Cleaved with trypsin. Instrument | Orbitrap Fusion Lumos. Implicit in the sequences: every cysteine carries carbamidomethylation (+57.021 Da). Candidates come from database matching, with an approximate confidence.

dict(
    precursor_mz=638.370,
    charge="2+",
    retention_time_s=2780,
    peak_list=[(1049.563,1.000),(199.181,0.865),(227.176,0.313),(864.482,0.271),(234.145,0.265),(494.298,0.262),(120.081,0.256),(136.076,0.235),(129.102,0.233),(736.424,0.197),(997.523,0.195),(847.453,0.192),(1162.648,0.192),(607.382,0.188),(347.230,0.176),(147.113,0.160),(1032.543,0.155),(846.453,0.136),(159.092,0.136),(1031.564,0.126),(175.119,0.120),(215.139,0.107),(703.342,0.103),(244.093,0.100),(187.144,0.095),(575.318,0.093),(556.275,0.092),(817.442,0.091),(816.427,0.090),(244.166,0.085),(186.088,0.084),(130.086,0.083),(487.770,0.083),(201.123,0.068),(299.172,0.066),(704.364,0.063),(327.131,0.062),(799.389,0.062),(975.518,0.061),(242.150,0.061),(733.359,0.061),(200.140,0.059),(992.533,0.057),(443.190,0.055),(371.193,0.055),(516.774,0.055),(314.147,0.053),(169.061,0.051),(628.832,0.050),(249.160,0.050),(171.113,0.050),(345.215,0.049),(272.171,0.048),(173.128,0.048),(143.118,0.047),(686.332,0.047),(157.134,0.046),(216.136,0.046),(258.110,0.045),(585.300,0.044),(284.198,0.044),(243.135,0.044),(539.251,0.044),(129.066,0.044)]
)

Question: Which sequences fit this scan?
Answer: ILGQQELFLSK
Certainty: 0.99

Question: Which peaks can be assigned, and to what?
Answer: 147.11 is y1, 234.15 is y2, 347.23 is y3, 494.30 is y4, 607.38 is y5, 736.42 is y6, 864.48 is y7, 992.53 is y8, 1049.56 is y9, 1162.65 is y10, 227.18 is b2, 284.20 is b3, 129.10 is y1-H2O, 130.09 is y1-NH3, 216.14 is y2-H2O, 847.45 is y7-NH3, 975.52 is y8-NH3, 487.77 is y8-H2O++, 1032.54 is y9-NH3, 516.77 is y9-NH3++, 199.18 is a2, 143.12 is int LG-CO, 171.11 is int LG, 173.13 is int LS-CO, 186.09 is int GQ, 201.12 is int LS, 215.14 is int EL-CO, 243.14 is int EL, 258.11 is int QE, 299.17 is int LGQ, 314.15 is int GQQ, 371.19 is int QEL, 443.19 is int GQQE, 120.08 is Imm-F

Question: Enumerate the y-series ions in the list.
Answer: y1, y2, y3, y4, y5, y6, y7, y8, y9 and y10.

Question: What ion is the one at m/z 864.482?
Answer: The ion y7 gives the peak at m/z 864.482; it corresponds to the last 7 residues (QELFLSK), charge 1+.

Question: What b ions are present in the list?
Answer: b2 and b3.